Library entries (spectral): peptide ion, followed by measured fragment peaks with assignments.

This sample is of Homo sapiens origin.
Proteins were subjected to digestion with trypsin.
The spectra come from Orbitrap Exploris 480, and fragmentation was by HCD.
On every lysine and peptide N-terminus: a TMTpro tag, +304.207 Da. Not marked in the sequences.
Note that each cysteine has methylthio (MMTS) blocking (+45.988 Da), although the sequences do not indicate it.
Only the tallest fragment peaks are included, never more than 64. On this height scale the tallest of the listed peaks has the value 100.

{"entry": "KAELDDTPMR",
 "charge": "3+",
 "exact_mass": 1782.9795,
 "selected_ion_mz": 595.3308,
 "peak_list": [[110.07,26],[116.07,6],[120.08,8],[136.08,17],[157.10,5],[158.09,9,"y1-17"],[175.12,49,"y1"],[179.17,5],[201.11,5],[229.10,6],[230.17,33],[232.18,6],[233.18,18],[246.13,6],[272.17,7],[289.13,8,"y2-17"],[305.21,30,"whole tag"],[323.23,10],[343.18,6],[386.19,21,"y3-17"],[388.29,20],[403.21,22,"y3"],[406.26,6],[434.26,6],[451.32,24],[460.23,34],[463.28,5],[469.30,8,"b3^2"],[486.25,6,"y4-18"],[498.31,7],[504.26,100,"y4"],[508.34,6],[552.37,11],[562.35,5],[577.33,9],[583.36,5,"b5^2"],[613.85,7],[619.29,37,"y5"],[639.40,10],[640.87,13,"b6^2"],[646.35,5],[691.39,6,"b7^2"],[728.90,5],[734.32,5,"y6"],[736.45,9],[811.93,6],[812.43,13],[814.44,5],[814.94,9],[847.40,9,"y7"],[1029.60,5],[1033.62,4],[1034.53,4],[1034.62,6],[1047.48,10,"y9"],[1120.59,8],[1126.62,6],[1445.69,8],[1461.72,16],[1463.71,26],[1469.74,8],[1471.74,12],[1473.76,16],[1475.75,19]]}
Confidence: 99%

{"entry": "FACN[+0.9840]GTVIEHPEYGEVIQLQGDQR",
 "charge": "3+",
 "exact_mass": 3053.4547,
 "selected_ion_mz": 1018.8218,
 "peak_list": [[110.07,100,"H immonium"],[110.07,8],[112.09,4,"R-17 immonium"],[120.08,8,"F immonium"],[136.14,4],[158.09,7,"y1-17"],[175.12,13,"y1"],[199.11,7,"internal-PE-28"],[221.10,5],[226.59,5],[226.67,9],[227.10,21,"internal-PE"],[230.17,8],[233.18,5],[235.12,10,"internal-HP"],[240.14,4],[242.15,6,"internal-IQ"],[249.10,7,"internal-EH-18"],[267.11,13,"internal-EH"],[269.13,4],[285.17,7,"y2-18"],[286.15,8,"y2-17"],[303.18,88,"y2"],[305.22,10,"whole tag"],[340.04,4],[344.51,4],[346.15,9],[390.17,10,"internal-PEY"],[424.29,10,"a1"],[434.16,4],[452.28,18,"b1"],[475.23,9,"y4"],[488.81,5],[508.86,4],[523.32,17,"b2"],[576.23,13,"internal-PEYGE"],[603.29,9,"y5"],[672.32,11,"b3"],[675.30,8,"internal-PEYGEV"],[712.34,8,"b10^2"],[787.34,22,"b4"],[844.37,12,"b5"],[844.43,9,"y7"],[906.54,7],[927.40,20,"b6-18"],[945.41,28,"b6"],[957.51,12,"y8"],[1000.46,7],[1044.48,23,"b7"],[1056.58,7,"y9"],[1080.65,5],[1157.57,8,"b8"],[1242.64,11,"y11"],[1286.61,15,"b9"],[1405.71,15,"y12"],[1406.86,5],[1534.76,8,"y13"],[1631.80,40,"y14"],[1768.87,7,"y15"],[1850.97,5],[1913.48,5],[2391.40,6],[2392.15,5],[2468.96,13]]}
Confidence: 99%

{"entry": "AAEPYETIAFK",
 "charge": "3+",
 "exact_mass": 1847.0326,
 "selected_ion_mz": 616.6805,
 "peak_list": [[110.07,40],[120.08,40,"F immonium"],[136.08,27,"Y immonium"],[155.08,7],[166.09,18],[167.08,11],[175.12,9],[177.10,7],[185.09,10],[187.07,8],[187.14,9],[211.11,5],[213.09,8],[230.17,21],[232.18,7],[233.13,9],[233.18,10],[238.12,5],[244.09,8],[251.15,8],[261.12,7],[305.21,28,"whole tag"],[323.23,13],[334.67,8],[337.20,9],[376.25,9,"b1"],[388.29,10],[390.17,5,"internal-EPY"],[404.28,7],[418.30,10],[433.27,17,"y5-18^2"],[447.29,14,"b2"],[451.32,50,"y1"],[452.28,9],[468.28,9],[473.20,9],[503.35,6],[505.33,9],[521.30,13],[525.30,8],[539.32,13],[548.34,6,"a3"],[548.37,7],[550.39,20],[565.37,6],[576.33,100,"b3"],[596.34,7],[598.39,22,"y2"],[605.39,6],[622.35,7],[636.37,6],[640.36,6],[641.37,9],[654.34,27],[669.43,23,"y3"],[673.39,6,"b4"],[675.44,6],[686.35,26],[721.42,8],[757.43,6],[782.40,28],[785.42,19],[836.45,10,"b5"],[1048.53,9,"b7-18"]]}
Confidence: 99%

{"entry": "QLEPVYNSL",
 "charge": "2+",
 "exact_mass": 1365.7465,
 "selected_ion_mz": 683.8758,
 "peak_list": [[110.07,5],[120.08,100],[136.08,46,"Y immonium"],[157.06,3],[169.13,13],[173.13,4],[174.09,5],[175.12,4],[183.11,4],[183.15,3],[185.09,3],[197.13,10],[201.12,12,"y2-18"],[202.08,7],[205.10,4],[213.09,3],[219.13,6,"y2"],[227.07,3],[227.10,5],[230.17,10],[231.10,6],[231.11,6],[233.09,5],[243.13,3],[245.08,3],[249.12,14],[259.11,5],[261.09,4],[277.12,9],[278.11,6],[304.17,3],[305.22,16,"whole tag"],[311.17,4],[315.17,3,"y3-18"],[316.15,3,"y3-17"],[323.23,3],[358.22,8],[376.29,9],[392.15,7],[404.28,29],[405.28,7,"a1"],[408.74,3],[433.27,28,"b1"],[505.33,5],[518.36,4,"a2"],[533.33,55],[533.36,3],[546.36,23,"b2"],[598.39,4],[604.40,8],[632.39,23],[647.41,7,"a3"],[675.40,55,"b3"],[675.45,3],[689.42,5],[715.43,22],[721.38,3],[733.44,19],[772.45,7,"b4"],[834.49,7],[843.53,6,"a5"],[844.47,7],[862.48,30],[871.52,12,"b5"]]}
Confidence: 99%

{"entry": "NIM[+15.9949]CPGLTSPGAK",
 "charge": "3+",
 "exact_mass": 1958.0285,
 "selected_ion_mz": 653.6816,
 "peak_list": [[110.07,100],[112.05,22],[120.08,85],[136.06,29],[136.08,36],[147.08,11],[152.06,13],[155.08,36],[159.09,49],[171.08,17],[175.12,18],[185.09,13],[187.11,20],[213.09,18],[226.66,19],[226.67,15],[230.17,31],[233.18,18],[244.09,12],[285.01,20],[304.08,11,"internal-CPG"],[305.21,51,"whole tag"],[321.21,18],[323.23,18],[338.72,21,"y4^2"],[340.19,20],[355.07,13],[359.12,14],[361.03,10],[376.25,20],[388.29,19],[404.28,11],[418.30,19],[419.26,58,"b1"],[451.32,45,"y1"],[460.33,10],[489.34,30],[505.33,10,"y2-17"],[518.33,16],[522.36,16,"y2"],[532.34,48,"b2"],[540.32,12],[566.33,14],[575.35,15],[579.38,23,"y3"],[615.38,19,"b3-64"],[617.25,10],[660.43,11],[676.43,38,"y4"],[679.38,26,"b3"],[700.10,11],[741.37,12],[755.90,10],[763.47,13,"y5"],[764.38,19,"b4-64"],[828.37,29,"b4"],[865.43,11],[927.45,10],[1206.55,10],[1258.52,11],[1462.04,10],[1661.68,10],[1745.55,10],[1950.33,11]]}
Confidence: 99%